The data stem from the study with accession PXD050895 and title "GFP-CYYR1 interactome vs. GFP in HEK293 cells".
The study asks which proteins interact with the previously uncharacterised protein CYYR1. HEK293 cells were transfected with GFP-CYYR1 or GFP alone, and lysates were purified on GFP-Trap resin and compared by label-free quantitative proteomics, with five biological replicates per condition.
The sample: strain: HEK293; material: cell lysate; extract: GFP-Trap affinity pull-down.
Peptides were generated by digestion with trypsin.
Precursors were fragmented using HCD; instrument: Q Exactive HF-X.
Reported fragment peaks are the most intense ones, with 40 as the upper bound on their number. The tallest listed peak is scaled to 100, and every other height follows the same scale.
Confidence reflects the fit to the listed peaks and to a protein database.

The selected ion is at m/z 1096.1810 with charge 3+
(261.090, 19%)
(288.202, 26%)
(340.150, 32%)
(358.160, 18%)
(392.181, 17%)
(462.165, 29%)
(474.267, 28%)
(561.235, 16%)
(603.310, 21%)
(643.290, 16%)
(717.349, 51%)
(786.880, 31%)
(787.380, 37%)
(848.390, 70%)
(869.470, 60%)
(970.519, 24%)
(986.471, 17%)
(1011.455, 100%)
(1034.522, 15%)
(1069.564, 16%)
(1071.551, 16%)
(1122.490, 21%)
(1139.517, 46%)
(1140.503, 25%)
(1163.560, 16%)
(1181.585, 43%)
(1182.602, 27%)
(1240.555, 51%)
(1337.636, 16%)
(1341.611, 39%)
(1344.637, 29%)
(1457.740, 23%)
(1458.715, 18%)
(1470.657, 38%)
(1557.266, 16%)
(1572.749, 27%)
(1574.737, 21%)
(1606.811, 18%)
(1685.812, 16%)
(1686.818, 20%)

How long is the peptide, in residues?
27 residues long.

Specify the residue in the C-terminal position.
That is arginine (R).

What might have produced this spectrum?
EELMLVHSLEYIDLMETTQYMNEGELR - 99%

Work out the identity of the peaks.
1011.455 y8; 848.390 y7; 717.349 y6; 1240.555 y10; 1139.517 y9; 1181.585 b10; 1341.611 y11; 1470.657 y12; 787.380 b13(2+) 13C; 786.880 b13(2+); 1344.637 b11; 474.267 y4; 1572.749 b13; 288.202 y2; 1457.740 b12; 1122.490 y9-17; 603.310 y5; 1686.818 b14 13C; 261.090 int(ME); 392.181 int(YID); 1685.812 b14; 1163.560 b10-18; 1034.522 b9-18

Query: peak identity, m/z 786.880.
That peak, m/z 786.880, is b13(2+): the first 13 residues (EELMLVHSLEYID), charge 2+.

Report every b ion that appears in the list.
b10, b11, b12, b13 and b14.

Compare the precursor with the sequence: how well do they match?
By calculation the m/z is 1096.1821, which means an error of -1.0 ppm.

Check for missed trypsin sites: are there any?
None were missed.